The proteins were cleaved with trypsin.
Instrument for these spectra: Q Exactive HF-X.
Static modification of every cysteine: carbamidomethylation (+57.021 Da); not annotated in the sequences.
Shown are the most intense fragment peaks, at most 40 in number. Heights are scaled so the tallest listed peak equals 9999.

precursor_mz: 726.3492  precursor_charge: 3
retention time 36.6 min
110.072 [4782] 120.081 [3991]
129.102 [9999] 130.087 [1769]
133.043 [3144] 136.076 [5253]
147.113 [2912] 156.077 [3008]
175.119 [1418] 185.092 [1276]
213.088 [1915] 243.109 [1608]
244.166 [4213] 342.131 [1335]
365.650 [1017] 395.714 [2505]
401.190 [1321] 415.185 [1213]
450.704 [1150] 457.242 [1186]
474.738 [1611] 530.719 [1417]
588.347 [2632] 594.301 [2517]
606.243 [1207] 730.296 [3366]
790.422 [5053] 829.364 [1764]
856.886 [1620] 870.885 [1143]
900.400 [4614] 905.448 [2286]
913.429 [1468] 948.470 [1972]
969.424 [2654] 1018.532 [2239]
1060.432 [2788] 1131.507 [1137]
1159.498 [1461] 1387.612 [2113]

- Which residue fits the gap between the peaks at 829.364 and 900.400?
  Spacing 71.036 -> alanine (A), residue mass 71.037.

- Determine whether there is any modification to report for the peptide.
  No, none to report.

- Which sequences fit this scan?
  SCRPNDVACVLDPVHTISH 0.99

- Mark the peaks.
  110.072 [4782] [immonium H] 120.081 [3991] [?]
129.102 [9999] [?] 130.087 [1769] [?]
133.043 [3144] [immonium C(cam)] 136.076 [5253] [?]
147.113 [2912] [?] 156.077 [3008] [y(1)]
175.119 [1418] [?] 185.092 [1276] [internal-DP-CO]
213.088 [1915] [internal-DP] 243.109 [1608] [y(2)]
244.166 [4213] [?] 342.131 [1335] [?]
365.650 [1017] [b(6) 2+] 395.714 [2505] [y(7) 2+]
401.190 [1321] [?] 415.185 [1213] [b(7) 2+]
450.704 [1150] [b(8) 2+] 457.242 [1186] [y(4)]
474.738 [1611] [?] 530.719 [1417] [b(9) 2+]
588.347 [2632] [?] 594.301 [2517] [y(5)]
606.243 [1207] [?] 730.296 [3366] [b(6)]
790.422 [5053] [y(7)] 829.364 [1764] [b(7)]
856.886 [1620] [?] 870.885 [1143] [?]
900.400 [4614] [b(8)] 905.448 [2286] [y(8)]
913.429 [1468] [?] 948.470 [1972] [?]
969.424 [2654] [?] 1018.532 [2239] [y(9)]
1060.432 [2788] [b(9)] 1131.507 [1137] [a(10)]
1159.498 [1461] [b(10)] 1387.612 [2113] [b(12)]